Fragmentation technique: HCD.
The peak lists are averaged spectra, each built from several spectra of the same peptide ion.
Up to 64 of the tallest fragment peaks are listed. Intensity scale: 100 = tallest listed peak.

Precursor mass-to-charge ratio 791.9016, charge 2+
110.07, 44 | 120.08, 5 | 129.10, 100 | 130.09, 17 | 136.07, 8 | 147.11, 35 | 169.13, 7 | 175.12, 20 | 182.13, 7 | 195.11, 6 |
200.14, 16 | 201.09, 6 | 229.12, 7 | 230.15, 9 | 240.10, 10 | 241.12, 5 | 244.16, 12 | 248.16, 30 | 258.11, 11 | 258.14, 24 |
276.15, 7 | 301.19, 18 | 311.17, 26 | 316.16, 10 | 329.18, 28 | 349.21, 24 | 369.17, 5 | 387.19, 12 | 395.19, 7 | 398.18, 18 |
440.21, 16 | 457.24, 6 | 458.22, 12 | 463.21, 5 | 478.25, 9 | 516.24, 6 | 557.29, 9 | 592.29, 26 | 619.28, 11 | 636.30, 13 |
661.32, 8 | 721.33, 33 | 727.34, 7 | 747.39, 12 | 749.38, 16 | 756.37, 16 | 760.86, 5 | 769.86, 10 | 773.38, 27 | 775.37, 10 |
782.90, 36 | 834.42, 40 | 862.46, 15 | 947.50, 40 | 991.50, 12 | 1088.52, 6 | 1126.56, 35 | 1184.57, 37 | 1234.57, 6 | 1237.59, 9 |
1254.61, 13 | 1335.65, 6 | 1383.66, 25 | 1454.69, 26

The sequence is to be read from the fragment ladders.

From precursor m/z 791.9016 and charge 2+, the neutral mass comes to 1581.789 Da.

Starting from water plus a proton (19.018), the y series reads from the C-terminus:
y1 147.11: +128.09 = K
y2 248.16: +101.05 = T
y3 349.21: +101.05 = T
y4 478.25: +129.04 = E
y5 592.29: +114.04 = N
y6 721.33: +129.04 = E
y7 834.42: +113.09 = L/I
y8 947.50: +113.08 = L/I
y9 1126.56: +179.06 = Y(+15.99)
y10 1254.61: +128.05 = Q
y11 1383.66: +129.05 = E
y12 1454.69: +71.03 = A
Final y -> MH+: 128.11 = K

b series, read from the N-terminus, starting from a proton (1.007):
b2 200.14: +199.13 = a gap that could be A + K
b3 329.18: +129.04 = E
b4 457.24: +128.06 = Q
b5 636.30: +179.06 = Y(+15.99)
b6 749.38: +113.08 = L/I
b7 862.46: +113.08 = L/I
b8 991.50: +129.04 = E
b? 1335.65: +344.15 = a stretch of undetermined residues
Whole peptide (MH+, less water) minus the last b ion: 229.14 = a gap that could be K + T

The peptide assignment is KAEQY(ox)LLENETTK, for which the calculated mass is 1581.789 Da. The masses do not tell L from I, so that choice is not read from the ladders.

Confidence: 99%
Annotated peaks:
129.10,y1-H2O
834.42,y7
947.50,y8
782.90,parent-H2O++
1126.56,y9
147.11,y1
721.33,y6
248.16,y2
329.18,b3
592.29,y5
311.17,b3-H2O
1454.69,y12
1383.66,y11
349.21,y3
301.19,a3
130.09,y1-NH3
440.21,b4-NH3
200.14,b2
749.38,b6
862.46,b7
636.30,b5
1254.61,y10
991.50,b8
619.28,b5-NH3
258.11,int EQ
240.10,int EQ-H2O
478.25,y4
1237.59,y10-NH3
230.15,y2-H2O
136.07,immonium Y
182.13,b2-H2O
1335.65,b11
1088.52,b9-NH3
457.24,b4
201.09,int AE